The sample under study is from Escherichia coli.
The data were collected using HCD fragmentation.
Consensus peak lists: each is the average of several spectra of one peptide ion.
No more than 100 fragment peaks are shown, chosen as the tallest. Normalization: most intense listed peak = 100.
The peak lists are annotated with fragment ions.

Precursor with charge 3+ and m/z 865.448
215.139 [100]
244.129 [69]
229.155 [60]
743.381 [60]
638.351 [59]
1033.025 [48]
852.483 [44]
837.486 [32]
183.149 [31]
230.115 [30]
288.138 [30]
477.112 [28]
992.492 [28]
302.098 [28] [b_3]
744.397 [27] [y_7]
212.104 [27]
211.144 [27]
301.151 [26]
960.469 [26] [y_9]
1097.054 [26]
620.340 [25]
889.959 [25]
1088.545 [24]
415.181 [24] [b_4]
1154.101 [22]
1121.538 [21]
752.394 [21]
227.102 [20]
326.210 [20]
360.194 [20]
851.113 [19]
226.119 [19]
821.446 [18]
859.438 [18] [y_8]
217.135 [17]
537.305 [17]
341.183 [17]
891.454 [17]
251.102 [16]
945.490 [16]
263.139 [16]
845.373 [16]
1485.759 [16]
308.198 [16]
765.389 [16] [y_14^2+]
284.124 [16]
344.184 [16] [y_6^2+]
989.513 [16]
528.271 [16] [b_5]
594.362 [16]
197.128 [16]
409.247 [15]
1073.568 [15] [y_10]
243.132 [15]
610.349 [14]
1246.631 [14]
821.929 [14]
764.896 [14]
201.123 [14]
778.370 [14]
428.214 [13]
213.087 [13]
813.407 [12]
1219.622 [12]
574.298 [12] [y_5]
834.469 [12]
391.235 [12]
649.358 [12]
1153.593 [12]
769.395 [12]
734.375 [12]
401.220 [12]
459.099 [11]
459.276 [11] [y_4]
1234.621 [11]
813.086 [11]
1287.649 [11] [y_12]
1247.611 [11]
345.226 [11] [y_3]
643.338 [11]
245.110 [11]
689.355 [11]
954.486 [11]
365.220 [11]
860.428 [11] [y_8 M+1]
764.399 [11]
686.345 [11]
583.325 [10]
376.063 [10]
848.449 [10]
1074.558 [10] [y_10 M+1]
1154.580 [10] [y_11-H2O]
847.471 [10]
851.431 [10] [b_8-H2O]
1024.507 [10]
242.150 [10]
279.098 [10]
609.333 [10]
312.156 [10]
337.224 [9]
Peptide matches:
- DDAIIILDPVNQDVITDGLN[Deamidated]NGIR - 0.45
- DDAIIILDPVNQDVITDGLNN[Deamidated]GIR - 0.45
Positional isomers that this scan does not fully resolve.
Protein match: Aspartate-semialdehyde dehydrogenase (asd, P0A9Q9)